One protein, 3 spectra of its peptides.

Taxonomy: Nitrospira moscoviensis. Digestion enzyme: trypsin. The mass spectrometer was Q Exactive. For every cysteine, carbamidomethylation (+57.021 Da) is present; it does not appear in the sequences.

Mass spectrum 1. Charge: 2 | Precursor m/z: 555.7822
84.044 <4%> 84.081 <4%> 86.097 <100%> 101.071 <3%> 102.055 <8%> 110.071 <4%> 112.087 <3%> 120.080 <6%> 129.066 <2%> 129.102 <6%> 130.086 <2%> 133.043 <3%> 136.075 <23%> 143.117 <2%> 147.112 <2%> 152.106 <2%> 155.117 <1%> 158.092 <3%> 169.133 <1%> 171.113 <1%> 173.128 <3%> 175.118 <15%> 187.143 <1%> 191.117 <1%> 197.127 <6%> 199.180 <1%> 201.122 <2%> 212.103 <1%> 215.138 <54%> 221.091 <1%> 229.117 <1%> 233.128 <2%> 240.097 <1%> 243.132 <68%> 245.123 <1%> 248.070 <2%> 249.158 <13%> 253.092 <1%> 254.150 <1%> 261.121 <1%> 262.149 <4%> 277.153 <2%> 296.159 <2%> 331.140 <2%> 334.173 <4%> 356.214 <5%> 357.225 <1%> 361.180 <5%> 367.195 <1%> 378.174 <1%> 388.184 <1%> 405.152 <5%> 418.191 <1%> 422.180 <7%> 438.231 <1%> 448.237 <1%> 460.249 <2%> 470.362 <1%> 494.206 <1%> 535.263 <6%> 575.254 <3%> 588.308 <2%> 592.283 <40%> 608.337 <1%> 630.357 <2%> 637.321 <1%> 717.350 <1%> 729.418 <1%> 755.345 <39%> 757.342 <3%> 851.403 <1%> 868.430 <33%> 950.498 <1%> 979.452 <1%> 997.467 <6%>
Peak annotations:
175.12,y1
262.15,y2
422.18,y3
535.26,y4
592.28,y5
755.35,y6
378.17,y6^2+
868.43,y7
997.47,y8
243.13,b2
356.21,b3
158.09,y1-NH3
245.12,y2-NH3
405.15,y3-NH3
575.25,y5-NH3
851.40,y7-NH3
979.45,y8-H2O
215.14,a2
143.12,internal GL-CO
171.11,internal GL
221.09,internal YG
248.07,internal CS
249.16,internal LY-CO
277.15,internal LY
331.14,internal GLC
334.17,internal LYG
494.21,internal YGLC
84.04,imm(E-H2O)
86.10,imm(L/I)
102.06,imm(E)
112.09,imm(R-NH3)
133.04,imm(C(cam))
136.08,imm(Y)
Top candidate: LELYGLCSR
Certainty: 99%
Could also be: n/a

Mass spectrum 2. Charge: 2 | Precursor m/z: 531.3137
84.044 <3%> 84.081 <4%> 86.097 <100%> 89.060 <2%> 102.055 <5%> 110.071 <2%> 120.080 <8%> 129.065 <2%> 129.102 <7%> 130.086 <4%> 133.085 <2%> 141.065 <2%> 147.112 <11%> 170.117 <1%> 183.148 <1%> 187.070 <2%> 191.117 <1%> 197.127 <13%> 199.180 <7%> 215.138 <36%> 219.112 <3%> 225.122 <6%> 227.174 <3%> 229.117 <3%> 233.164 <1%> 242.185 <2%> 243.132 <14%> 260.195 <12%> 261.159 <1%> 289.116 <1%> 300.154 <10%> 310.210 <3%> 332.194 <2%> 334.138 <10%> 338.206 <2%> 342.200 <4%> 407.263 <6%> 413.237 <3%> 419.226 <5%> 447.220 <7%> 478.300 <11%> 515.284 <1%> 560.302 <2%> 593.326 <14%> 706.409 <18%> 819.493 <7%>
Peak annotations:
147.11,y1
260.20,y2
407.26,y3
478.30,y4
593.33,y5
706.41,y6
819.49,y7
243.13,b2
129.10,y1-H2O
130.09,y1-NH3
242.19,y2-H2O
225.12,b2-H2O
338.21,b3-H2O
102.06,a1
215.14,a2
187.07,internal DA
191.12,internal AF-CO
199.18,internal LI-CO
219.11,internal AF
227.17,internal LI
229.12,internal LD
233.16,internal FL-CO
261.16,internal FL
300.15,internal LDA
332.19,internal AFL
334.14,internal DAF
342.20,internal ILD
413.24,internal ILDA
447.22,internal LDAF
84.04,imm(E-H2O)
84.08,imm(K-NH3)
86.10,imm(L/I)
120.08,imm(F)
Top candidate: ELILDAFLK
Certainty: 99%
Could also be: n/a

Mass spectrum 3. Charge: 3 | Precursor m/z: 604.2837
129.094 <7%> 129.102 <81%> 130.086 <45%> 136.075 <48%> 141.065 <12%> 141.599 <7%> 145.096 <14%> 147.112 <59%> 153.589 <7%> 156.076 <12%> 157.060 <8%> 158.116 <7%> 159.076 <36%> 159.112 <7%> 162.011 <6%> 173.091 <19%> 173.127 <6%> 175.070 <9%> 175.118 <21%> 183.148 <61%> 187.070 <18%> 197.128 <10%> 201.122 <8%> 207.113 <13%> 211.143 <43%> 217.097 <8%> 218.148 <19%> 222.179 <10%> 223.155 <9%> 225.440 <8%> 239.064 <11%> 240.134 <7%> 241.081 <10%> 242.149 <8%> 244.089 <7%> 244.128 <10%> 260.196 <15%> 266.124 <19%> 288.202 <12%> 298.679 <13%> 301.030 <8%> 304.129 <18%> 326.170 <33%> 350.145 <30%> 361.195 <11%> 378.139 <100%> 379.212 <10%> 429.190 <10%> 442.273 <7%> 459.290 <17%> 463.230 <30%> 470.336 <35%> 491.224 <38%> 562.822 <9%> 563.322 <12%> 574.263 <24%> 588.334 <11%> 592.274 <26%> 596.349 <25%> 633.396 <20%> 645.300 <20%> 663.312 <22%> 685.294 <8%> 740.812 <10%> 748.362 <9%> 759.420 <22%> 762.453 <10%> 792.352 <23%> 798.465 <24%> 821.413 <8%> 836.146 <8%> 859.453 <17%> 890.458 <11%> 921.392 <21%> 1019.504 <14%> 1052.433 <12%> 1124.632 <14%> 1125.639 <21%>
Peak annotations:
147.11,y1
218.15,y2
459.29,y4
596.35,y5
298.68,y5^2+
759.42,y6
890.46,y7
1019.50,y8
241.08,b2
378.14,b3
491.22,b4
592.27,b5
663.31,b6
792.35,b7
921.39,b8
1052.43,b9
740.81,b12^2+
129.10,y1-H2O
130.09,y1-NH3
201.12,y2-NH3
574.26,b5-H2O
645.30,b6-H2O
350.15,a3
463.23,a4
145.10,internal TA-CO
173.09,internal TA
242.15,internal QL
266.12,internal HQ
429.19,internal YHQ
136.08,imm(Y)
Top candidate: [Gln->pyro-Glu]-QEHITAEEMYHQLAK
Certainty: 99%
Could also be: n/a

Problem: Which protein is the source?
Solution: Ferric uptake regulation protein (fur, A0A0K2G8T7).

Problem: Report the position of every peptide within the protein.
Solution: ELILDAFLK (27-35), QEHITAEEMYHQLAK (36-50), LELYGLCSR (132-140).

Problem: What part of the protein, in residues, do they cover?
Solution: 33 of the 143 residues, or 23%.